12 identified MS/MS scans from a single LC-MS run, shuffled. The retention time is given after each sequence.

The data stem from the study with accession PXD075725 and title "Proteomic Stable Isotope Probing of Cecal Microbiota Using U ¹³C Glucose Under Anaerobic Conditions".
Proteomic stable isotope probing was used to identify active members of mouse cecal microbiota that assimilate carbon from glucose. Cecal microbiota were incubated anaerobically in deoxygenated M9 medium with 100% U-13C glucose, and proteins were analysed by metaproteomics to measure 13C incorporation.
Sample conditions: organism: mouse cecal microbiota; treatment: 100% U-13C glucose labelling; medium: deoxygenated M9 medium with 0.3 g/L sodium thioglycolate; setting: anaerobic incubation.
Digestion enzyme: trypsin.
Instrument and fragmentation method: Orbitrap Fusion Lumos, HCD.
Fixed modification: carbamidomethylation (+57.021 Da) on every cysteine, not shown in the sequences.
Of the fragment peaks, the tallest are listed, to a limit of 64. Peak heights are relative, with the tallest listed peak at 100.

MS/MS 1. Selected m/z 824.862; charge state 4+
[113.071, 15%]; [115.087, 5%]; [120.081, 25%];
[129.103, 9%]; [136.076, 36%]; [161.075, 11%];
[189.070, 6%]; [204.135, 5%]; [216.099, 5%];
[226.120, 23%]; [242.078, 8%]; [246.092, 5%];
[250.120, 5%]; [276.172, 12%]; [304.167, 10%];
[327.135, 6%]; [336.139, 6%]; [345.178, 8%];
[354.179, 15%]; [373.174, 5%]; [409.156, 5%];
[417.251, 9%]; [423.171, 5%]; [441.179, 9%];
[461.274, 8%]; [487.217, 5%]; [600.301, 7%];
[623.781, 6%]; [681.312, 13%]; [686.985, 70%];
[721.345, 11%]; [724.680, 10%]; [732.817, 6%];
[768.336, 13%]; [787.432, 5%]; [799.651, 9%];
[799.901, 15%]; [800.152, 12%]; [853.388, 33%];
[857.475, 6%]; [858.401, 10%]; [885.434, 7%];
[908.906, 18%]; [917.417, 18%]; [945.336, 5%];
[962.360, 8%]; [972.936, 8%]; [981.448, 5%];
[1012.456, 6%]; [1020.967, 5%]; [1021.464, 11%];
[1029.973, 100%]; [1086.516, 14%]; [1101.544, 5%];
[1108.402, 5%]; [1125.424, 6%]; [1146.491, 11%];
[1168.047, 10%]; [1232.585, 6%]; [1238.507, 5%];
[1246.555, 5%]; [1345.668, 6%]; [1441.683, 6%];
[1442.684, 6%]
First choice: GMFSMMNYYLPQQGIASMHCSANTDKEGK
Certainty: confident
Ions assigned: 204.135 (y2); 461.274 (y4); 1246.555 (y11); 623.781 (y11(2+)); 732.817 (y13(2+)); 768.336 (y14(2+)); 853.388 (y16(2+)); 917.417 (y17(2+)); 981.448 (y18(2+)); 1029.973 (y19(2+)); 686.985 (y19(3+)); 1086.516 (y20(2+)); 724.680 (y20(3+)); 1168.047 (y21(2+)); 189.070 (b2); 336.139 (b3); 423.171 (b4); 962.360 (b8); 1125.424 (b9); 1238.507 (b10); 129.103 (y1-H2O); 908.906 (y17-NH3(2+)); 972.936 (y18-NH3(2+)); 1020.967 (y19-H2O(2+)); 1021.464 (y19-NH3(2+)); 945.336 (b8-NH3); 1108.402 (b9-NH3); 161.075 (a2); 216.099 (int NT); 226.120 (int PQ); 246.092 (int MN); 327.135 (int YY); 345.178 (int TDK); 354.179 (int PQQ); 373.174 (int DKE); 409.156 (int MNY); 441.179 (int NYY); 120.081 (immonium F); 136.076 (immonium Y)
tR = 67.6 min

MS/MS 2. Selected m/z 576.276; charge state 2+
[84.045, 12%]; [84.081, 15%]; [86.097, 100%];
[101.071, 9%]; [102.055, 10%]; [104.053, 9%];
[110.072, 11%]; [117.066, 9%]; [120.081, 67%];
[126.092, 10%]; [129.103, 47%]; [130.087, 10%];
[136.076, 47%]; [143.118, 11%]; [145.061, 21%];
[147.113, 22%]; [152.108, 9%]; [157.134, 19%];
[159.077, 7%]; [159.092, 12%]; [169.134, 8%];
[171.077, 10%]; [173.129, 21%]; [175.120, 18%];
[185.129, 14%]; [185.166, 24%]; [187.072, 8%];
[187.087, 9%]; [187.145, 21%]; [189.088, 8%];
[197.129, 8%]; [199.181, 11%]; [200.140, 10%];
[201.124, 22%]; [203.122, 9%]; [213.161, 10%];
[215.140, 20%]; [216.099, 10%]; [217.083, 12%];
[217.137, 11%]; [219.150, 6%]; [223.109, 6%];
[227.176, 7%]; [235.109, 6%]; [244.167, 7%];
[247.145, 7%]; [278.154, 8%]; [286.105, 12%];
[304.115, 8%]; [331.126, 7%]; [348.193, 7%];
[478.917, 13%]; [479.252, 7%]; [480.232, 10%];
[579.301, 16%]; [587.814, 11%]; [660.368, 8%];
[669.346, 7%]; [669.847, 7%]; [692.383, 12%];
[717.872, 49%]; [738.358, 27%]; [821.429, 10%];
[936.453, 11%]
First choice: SGADEIVAMMK
Certainty: confident
Ions assigned: 147.113 (y1); 278.154 (y2); 480.232 (y4); 579.301 (y5); 692.383 (y6); 821.429 (y7); 936.453 (y8); 145.061 (b2); 216.099 (b3); 331.126 (b4); 129.103 (y1-H2O); 130.087 (y1-NH3); 117.066 (a2); 84.045 (immonium E-H2O); 84.081 (immonium K-NH3); 86.097 (immonium L/I); 102.055 (immonium E); 104.053 (immonium M)
tR = 49.2 min

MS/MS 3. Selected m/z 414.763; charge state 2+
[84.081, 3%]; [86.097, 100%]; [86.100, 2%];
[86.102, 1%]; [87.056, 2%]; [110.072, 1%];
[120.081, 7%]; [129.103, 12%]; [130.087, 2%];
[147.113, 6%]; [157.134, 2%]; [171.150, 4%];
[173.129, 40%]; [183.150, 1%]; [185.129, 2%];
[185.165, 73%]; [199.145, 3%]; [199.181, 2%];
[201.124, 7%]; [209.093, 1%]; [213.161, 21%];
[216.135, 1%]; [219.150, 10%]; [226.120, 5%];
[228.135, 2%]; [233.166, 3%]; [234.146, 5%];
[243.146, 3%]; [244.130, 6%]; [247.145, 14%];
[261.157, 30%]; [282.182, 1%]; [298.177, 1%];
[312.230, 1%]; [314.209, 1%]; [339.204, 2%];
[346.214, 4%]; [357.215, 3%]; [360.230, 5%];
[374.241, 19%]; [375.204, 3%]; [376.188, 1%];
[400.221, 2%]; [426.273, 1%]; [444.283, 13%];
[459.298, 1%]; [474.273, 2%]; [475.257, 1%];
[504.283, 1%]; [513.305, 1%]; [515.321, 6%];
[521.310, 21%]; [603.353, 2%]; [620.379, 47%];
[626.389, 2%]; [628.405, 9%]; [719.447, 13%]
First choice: SLLAPLSK
Certainty: fairly confident
Ions assigned: 147.113 (y1); 234.146 (y2); 444.283 (y4); 515.321 (y5); 628.405 (y6); 201.124 (b2); 314.209 (b3); 129.103 (y1-H2O); 130.087 (y1-NH3); 216.135 (y2-H2O); 426.273 (y4-H2O); 173.129 (a2); 282.182 (int LAP); 298.177 (int PLS); 84.081 (immonium K-NH3); 86.097 (immonium L/I)
tR = 31.7 min

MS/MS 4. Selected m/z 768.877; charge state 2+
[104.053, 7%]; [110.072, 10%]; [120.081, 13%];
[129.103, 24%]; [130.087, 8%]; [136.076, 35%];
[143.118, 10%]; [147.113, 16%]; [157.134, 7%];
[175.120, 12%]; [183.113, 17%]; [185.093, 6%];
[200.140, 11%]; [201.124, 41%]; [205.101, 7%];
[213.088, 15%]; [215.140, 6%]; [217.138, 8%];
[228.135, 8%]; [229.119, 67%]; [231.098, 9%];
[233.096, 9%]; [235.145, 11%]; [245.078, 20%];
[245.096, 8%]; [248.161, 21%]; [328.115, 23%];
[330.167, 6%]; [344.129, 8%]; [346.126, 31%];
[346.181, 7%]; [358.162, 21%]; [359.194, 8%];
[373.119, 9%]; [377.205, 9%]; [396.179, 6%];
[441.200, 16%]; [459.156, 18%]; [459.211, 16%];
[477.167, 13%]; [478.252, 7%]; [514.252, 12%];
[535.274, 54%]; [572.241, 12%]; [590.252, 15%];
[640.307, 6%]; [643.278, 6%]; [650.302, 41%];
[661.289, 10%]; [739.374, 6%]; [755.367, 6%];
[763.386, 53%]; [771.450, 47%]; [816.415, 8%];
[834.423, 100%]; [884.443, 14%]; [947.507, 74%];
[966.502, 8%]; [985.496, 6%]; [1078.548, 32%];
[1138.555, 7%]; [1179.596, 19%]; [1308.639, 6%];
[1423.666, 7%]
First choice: IDETMLALDGTETK
Certainty: confident
Ions assigned: 147.113 (y1); 248.161 (y2); 377.205 (y3); 478.252 (y4); 535.274 (y5); 650.302 (y6); 763.386 (y7); 834.423 (y8); 947.507 (y9); 1078.548 (y10); 1179.596 (y11); 1308.639 (y12); 1423.666 (y13); 229.119 (b2); 358.162 (b3); 459.211 (b4); 590.252 (b5); 129.103 (y1-H2O); 130.087 (y1-NH3); 359.194 (y3-H2O); 816.415 (y8-H2O); 441.200 (b4-H2O); 572.241 (b5-H2O); 201.124 (a2); 330.167 (a3); 205.101 (int TM-CO); 213.088 (int ET-H2O); 231.098 (int ET); 233.096 (int TM); 245.078 (int DE); 328.115 (int DET-H2O); 346.126 (int DET); 346.181 (int TML); 477.167 (int DETM); 104.053 (immonium M)
tR = 45.6 min

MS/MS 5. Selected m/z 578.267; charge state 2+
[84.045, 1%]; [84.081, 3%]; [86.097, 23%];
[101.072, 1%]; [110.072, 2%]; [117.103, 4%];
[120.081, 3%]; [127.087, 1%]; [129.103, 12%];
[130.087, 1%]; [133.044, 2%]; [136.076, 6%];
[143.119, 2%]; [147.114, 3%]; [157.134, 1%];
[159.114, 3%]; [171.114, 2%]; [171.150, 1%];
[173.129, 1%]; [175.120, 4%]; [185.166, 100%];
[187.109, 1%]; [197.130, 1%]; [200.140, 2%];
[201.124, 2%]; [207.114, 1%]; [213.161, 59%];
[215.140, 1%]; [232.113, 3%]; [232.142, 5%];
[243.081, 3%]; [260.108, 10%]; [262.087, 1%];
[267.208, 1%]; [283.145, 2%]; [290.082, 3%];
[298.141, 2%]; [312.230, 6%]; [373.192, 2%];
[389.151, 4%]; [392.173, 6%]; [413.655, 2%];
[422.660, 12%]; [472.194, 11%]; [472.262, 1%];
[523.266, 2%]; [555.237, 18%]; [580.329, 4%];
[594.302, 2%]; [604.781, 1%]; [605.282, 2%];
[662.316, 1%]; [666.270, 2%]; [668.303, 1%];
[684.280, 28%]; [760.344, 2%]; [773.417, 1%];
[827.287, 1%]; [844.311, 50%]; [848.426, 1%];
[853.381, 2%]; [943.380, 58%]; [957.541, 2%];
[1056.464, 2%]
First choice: VIVCEYCGR
Certainty: confident
Ions assigned: 175.120 (y1); 232.142 (y2); 392.173 (y3); 555.237 (y4); 684.280 (y5); 844.311 (y6); 422.660 (y6(2+)); 943.380 (y7); 472.194 (y7(2+)); 1056.464 (y8); 213.161 (b2); 312.230 (b3); 472.262 (b4); 666.270 (y5-H2O); 827.287 (y6-NH3); 413.655 (y6-H2O(2+)); 185.166 (a2); 232.113 (int VC-CO); 260.108 (int VC); 262.087 (int CE-CO); 290.082 (int CE); 373.192 (int IVC); 389.151 (int VCE); 84.045 (immonium E-H2O); 86.097 (immonium L/I); 133.044 (immonium C(cam)); 136.076 (immonium Y)
tR = 17.3 min

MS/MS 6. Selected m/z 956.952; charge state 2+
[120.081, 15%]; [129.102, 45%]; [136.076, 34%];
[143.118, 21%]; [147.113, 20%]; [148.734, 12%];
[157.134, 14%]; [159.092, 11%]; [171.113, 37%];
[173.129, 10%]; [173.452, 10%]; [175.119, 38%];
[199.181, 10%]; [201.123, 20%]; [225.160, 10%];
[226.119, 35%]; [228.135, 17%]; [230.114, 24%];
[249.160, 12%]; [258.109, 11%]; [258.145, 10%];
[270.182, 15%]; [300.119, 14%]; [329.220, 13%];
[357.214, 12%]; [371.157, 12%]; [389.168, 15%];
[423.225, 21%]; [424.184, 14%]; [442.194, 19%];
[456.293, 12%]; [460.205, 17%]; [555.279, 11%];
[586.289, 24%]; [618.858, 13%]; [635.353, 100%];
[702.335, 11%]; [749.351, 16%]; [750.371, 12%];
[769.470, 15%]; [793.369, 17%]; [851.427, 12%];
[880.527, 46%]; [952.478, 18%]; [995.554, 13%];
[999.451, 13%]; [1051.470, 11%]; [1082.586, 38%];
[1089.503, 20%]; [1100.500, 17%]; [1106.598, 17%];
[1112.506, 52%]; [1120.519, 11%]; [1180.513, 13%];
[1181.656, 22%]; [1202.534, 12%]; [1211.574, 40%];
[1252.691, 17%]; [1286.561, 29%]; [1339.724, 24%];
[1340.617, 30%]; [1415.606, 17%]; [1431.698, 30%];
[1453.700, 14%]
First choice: STEAALEVCTTDPSLYR
Certainty: confident
Ions assigned: 175.119 (y1); 635.353 (y5); 851.427 (y7); 952.478 (y8); 1112.506 (y9); 1211.574 (y10); 1340.617 (y11); 1453.700 (y12); 389.168 (b4); 460.205 (b5); 702.335 (b7); 300.119 (b3-H2O); 371.157 (b4-H2O); 442.194 (b5-H2O); 555.279 (b6-H2O); 136.076 (immonium Y)
tR = 46.4 min

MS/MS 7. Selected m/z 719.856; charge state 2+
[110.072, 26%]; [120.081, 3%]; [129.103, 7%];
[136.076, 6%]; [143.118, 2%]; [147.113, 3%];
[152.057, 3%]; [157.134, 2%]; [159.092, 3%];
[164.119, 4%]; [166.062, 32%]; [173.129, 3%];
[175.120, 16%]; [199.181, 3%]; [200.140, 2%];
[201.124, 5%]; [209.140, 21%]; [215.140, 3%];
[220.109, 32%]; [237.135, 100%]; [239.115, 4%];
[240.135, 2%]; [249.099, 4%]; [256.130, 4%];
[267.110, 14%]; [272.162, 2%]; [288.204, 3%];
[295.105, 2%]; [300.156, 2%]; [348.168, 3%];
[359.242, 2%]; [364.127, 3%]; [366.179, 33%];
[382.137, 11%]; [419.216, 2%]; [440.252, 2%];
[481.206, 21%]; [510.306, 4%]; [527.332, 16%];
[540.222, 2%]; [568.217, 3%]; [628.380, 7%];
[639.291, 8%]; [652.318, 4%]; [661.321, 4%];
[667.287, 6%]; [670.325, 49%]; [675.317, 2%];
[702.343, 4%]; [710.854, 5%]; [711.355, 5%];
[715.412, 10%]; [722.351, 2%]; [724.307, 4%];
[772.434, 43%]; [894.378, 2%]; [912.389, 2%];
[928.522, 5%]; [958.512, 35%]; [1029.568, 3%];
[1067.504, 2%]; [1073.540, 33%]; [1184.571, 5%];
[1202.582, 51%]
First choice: VHEDWGSTPAAIR
Certainty: confident
Ions assigned: 175.120 (y1); 288.204 (y2); 359.242 (y3); 527.332 (y5); 628.380 (y6); 715.412 (y7); 772.434 (y8); 958.512 (y9); 1073.540 (y10); 1202.582 (y11); 670.325 (y12(2+)); 237.135 (b2); 366.179 (b3); 481.206 (b4); 667.287 (b5); 724.307 (b6); 912.389 (b8); 510.306 (y5-NH3); 1184.571 (y11-H2O); 661.321 (y12-H2O(2+)); 348.168 (b3-H2O); 894.378 (b8-H2O); 209.140 (a2); 639.291 (a5); 710.854 (precursor-H2O(2+)); 239.115 (int HE-CO); 240.135 (int PAA); 249.099 (int HE-H2O); 267.110 (int HE); 364.127 (int HED-H2O); 382.137 (int HED); 568.217 (int HEDW); 110.072 (immonium H); 159.092 (immonium W); 711.355 (precursor-H2O(2+)+i)
tR = 23.6 min

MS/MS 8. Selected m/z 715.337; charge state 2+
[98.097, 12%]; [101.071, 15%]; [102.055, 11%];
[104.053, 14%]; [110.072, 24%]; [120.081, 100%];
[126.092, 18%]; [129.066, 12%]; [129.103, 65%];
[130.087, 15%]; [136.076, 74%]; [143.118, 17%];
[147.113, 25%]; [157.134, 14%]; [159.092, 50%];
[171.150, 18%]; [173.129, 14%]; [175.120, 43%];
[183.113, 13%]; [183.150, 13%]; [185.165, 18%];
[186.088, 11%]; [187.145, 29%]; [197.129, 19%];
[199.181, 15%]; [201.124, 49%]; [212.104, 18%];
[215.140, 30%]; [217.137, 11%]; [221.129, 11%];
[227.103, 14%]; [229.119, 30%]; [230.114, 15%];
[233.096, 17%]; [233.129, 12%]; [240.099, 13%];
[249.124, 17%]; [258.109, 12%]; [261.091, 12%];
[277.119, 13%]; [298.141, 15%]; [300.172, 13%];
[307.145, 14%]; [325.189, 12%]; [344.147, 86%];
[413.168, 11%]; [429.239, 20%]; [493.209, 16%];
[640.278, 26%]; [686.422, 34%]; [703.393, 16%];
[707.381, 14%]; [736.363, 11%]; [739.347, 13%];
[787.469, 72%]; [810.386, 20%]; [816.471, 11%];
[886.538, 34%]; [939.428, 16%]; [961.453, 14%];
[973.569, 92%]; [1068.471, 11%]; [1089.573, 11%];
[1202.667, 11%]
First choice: ITFEEAVFGCEK
Certainty: confident
Ions assigned: 147.113 (y1); 493.209 (y4); 640.278 (y5); 739.347 (y6); 810.386 (y7); 939.428 (y8); 1068.471 (y9); 215.140 (b2); 129.103 (y1-H2O); 130.087 (y1-NH3); 197.129 (b2-H2O); 187.145 (a2); 102.055 (immonium E); 120.081 (immonium F)
tR = 61.3 min

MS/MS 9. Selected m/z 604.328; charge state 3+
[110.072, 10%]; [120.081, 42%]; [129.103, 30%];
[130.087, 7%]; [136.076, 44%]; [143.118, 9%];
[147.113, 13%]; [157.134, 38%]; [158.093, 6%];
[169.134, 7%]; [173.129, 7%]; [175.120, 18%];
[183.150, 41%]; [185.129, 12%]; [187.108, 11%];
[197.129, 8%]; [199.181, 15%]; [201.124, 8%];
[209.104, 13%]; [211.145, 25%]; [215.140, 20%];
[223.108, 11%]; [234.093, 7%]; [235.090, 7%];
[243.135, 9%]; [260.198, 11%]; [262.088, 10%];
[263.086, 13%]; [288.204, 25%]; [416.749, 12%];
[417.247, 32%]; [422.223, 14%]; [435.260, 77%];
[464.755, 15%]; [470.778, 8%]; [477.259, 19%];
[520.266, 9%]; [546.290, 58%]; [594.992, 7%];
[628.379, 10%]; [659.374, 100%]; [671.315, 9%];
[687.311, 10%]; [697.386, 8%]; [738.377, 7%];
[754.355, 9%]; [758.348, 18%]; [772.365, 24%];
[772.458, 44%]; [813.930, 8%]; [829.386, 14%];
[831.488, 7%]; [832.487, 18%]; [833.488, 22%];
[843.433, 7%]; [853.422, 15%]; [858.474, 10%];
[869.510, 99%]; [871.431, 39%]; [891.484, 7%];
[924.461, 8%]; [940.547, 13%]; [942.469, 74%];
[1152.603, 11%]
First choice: AIAYHDTVAPLLEEIR
Certainty: confident
Ions assigned: 175.120 (y1); 288.204 (y2); 417.247 (y3); 546.290 (y4); 659.374 (y5); 772.458 (y6); 869.510 (y7); 435.260 (y7(2+)); 940.547 (y8); 470.778 (y8(2+)); 813.930 (y14(2+)); 185.129 (b2); 671.315 (b6); 772.365 (b7); 871.431 (b8); 942.469 (b9); 520.266 (b10(2+)); 1152.603 (b11); 158.093 (y1-NH3); 754.355 (b7-H2O); 853.422 (b8-H2O); 924.461 (b9-H2O); 157.134 (a2); 843.433 (a8); 173.129 (int TV-CO); 183.150 (int PL-CO); 201.124 (int TV); 211.145 (int PL); 215.140 (int LE-CO); 243.135 (int LE); 110.072 (immonium H); 136.076 (immonium Y)
tR = 61.5 min

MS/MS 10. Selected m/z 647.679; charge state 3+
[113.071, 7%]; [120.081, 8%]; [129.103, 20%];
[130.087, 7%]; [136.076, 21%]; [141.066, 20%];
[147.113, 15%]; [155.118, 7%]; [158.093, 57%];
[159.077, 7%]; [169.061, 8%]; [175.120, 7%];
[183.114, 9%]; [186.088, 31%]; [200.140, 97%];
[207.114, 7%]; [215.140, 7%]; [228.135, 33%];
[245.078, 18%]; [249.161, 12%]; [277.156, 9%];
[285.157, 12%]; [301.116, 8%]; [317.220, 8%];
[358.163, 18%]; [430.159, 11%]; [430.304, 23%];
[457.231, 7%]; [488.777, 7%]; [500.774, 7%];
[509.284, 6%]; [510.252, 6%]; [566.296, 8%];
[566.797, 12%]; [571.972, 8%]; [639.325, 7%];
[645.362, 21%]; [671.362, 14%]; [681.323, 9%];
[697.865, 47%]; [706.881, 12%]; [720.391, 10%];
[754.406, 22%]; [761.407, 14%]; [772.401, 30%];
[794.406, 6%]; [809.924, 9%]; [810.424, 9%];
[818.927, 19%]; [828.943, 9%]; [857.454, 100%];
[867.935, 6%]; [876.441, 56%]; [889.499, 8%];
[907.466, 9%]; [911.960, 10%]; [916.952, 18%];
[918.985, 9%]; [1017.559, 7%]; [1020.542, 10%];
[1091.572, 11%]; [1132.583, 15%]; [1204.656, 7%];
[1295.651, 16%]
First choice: NIGIMAHIDAGKTTLTER
Certainty: confident
Ions assigned: 175.120 (y1); 720.391 (y6); 488.777 (y9(2+)); 1091.572 (y10); 1204.656 (y11); 671.362 (y12(2+)); 706.881 (y13(2+)); 772.401 (y14(2+)); 828.943 (y15(2+)); 857.454 (y16(2+)); 571.972 (y16(3+)); 228.135 (b2); 285.157 (b3); 158.093 (y1-NH3); 510.252 (b10-NH3(2+)); 200.140 (a2); 215.140 (int TL)
tR = 38.2 min

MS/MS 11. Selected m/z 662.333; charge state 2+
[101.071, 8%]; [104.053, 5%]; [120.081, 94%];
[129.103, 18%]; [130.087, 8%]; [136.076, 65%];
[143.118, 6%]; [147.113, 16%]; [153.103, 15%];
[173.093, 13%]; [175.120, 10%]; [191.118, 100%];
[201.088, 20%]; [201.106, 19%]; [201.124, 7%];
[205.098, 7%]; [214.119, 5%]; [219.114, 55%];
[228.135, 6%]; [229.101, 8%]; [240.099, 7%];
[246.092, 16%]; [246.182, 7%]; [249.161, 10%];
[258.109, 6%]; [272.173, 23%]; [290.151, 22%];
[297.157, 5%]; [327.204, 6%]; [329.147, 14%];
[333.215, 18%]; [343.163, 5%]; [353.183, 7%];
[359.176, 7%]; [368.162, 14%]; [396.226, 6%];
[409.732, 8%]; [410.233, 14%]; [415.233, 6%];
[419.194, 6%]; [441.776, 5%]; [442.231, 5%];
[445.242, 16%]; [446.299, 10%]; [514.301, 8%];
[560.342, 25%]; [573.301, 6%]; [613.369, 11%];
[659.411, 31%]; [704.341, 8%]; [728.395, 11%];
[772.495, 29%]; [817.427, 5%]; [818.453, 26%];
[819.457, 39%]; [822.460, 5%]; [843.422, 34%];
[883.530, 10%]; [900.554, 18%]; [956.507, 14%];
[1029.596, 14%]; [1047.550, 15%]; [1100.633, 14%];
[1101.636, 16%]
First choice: FGYIDDVIEPR
Certainty: confident
Ions assigned: 175.120 (y1); 272.173 (y2); 514.301 (y4); 613.369 (y5); 728.395 (y6); 843.422 (y7); 956.507 (y8); 205.098 (b2); 368.162 (b3); 120.081 (immonium F); 136.076 (immonium Y)
Likely also present: MNIFIMGAPGSGK/2 at m/z 661.83, with 147.113 (y1); 246.092 (b2); 359.176 (b3); 445.242 (y5); 573.301 (y7); 704.341 (y8); 817.427 (y9)
tR = 55.7 min

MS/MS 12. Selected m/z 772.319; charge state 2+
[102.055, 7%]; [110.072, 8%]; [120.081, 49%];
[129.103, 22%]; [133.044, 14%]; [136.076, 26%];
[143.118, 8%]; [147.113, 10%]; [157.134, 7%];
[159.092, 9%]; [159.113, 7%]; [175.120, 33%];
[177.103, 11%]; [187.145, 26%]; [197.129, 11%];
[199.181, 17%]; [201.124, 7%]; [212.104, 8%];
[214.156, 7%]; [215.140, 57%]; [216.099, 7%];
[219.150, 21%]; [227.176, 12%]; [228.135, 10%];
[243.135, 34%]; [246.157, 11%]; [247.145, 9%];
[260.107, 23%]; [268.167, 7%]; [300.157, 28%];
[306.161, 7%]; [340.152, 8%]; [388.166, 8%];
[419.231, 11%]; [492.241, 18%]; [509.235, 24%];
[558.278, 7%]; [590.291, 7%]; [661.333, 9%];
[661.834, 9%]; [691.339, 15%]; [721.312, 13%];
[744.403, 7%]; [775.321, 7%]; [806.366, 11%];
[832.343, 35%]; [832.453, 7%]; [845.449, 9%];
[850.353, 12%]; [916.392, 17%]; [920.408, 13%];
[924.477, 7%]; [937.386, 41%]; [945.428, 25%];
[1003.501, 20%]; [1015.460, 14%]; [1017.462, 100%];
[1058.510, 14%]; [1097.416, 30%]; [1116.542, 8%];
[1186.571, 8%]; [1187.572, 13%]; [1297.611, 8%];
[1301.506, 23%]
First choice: LEGFCSENDWMR
Certainty: confident
Ions assigned: 175.120 (y1); 306.161 (y2); 492.241 (y3); 721.312 (y5); 850.353 (y6); 1097.416 (y8); 1301.506 (y10); 243.135 (b2); 300.157 (b3); 832.343 (y6-H2O); 215.140 (a2); 102.055 (immonium E); 120.081 (immonium F); 133.044 (immonium C(cam)); 159.092 (immonium W)
tR = 50.3 min